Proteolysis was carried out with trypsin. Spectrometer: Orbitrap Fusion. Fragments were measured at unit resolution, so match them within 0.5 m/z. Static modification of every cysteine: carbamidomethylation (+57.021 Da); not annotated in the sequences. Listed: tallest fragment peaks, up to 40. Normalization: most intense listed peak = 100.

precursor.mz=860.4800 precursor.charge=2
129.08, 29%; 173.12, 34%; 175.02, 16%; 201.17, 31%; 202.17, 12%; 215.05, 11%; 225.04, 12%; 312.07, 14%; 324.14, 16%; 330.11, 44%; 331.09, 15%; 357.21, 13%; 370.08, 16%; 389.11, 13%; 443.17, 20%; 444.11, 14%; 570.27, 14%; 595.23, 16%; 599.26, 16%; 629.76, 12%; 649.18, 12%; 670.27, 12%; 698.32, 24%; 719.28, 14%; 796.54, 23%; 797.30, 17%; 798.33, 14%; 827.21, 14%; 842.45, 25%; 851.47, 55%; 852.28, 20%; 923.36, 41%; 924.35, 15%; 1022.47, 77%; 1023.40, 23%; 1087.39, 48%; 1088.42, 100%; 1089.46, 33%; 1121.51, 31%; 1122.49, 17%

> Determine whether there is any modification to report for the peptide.
No, there is none to report.

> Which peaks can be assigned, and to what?
175.02	y(1)
389.11	y(3)
923.36	y(8)
1022.47	y(9)
1121.51	y(10)
629.76	y(11)²⁺
796.54	y(14)²⁺
599.26	b(5)
698.32	b(6)
357.21	b(3)-H2O
670.27	a(6)
851.47	precursor-H2O²⁺
924.35	y(8) isotope
1023.40	y(9) isotope
1122.49	y(10) isotope

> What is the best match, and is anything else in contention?
KFVSHVVGTTFQTIR - 99%

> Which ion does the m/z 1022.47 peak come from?
Peak m/z 1022.47 -> y(9): the last 9 residues (VGTTFQTIR), charge 1+.